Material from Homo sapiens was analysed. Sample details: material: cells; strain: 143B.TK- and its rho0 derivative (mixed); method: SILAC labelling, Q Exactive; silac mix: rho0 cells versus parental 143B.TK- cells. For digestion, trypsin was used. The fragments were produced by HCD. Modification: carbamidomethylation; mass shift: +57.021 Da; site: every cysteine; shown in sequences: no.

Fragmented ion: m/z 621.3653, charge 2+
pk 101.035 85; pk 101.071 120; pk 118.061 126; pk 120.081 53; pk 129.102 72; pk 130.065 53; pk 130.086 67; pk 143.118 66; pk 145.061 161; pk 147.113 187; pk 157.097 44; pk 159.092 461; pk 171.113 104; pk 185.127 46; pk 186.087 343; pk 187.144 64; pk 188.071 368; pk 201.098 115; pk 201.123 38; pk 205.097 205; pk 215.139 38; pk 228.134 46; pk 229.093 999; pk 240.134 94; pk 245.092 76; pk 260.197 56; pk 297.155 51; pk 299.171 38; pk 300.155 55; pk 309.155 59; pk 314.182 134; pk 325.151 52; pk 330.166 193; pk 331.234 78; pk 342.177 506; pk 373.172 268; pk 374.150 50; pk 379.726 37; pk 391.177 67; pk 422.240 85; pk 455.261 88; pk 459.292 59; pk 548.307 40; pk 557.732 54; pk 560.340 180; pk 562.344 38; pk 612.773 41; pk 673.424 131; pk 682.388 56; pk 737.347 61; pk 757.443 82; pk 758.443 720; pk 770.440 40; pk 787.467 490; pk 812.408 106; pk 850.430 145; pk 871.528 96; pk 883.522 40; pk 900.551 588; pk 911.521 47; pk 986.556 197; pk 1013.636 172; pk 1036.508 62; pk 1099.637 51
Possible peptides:
* (carb)-GQILNLTQALK (prob. 0.99)
Molecular formula: C54H96N16O17 | Matched intensity: 49% | From protein: Phosphatidylinositol 4-kinase type 2-alpha (PI4K2A, Q9BTU6) | Species: Homo sapiens | Order not fixed by the main ion series: none
Peaks accounted for: [(101.035, "b1"), (101.071, "imm(Q)"), (129.102, "y1-H2O"), (130.086, "y1-NH3"), (147.113, "y1"), (185.127, "int. AL"), (187.144, "int. LT-CO"), (201.098, "a2"), (215.139, "int. LT"), (228.134, "int. LN"), (229.093, "b2"), (260.197, "y2"), (314.182, "a3"), (325.151, "b3-NH3"), (331.234, "y3"), (342.177, "b3"), (455.261, "b4"), (459.292, "y4"), (560.340, "y5"), (562.344, "y10-H2O++"), (673.424, "y6"), (682.388, "b6"), (770.440, "y7-NH3"), (787.467, "y7"), (883.522, "y8-NH3"), (900.551, "y8"), (1013.636, "y9")]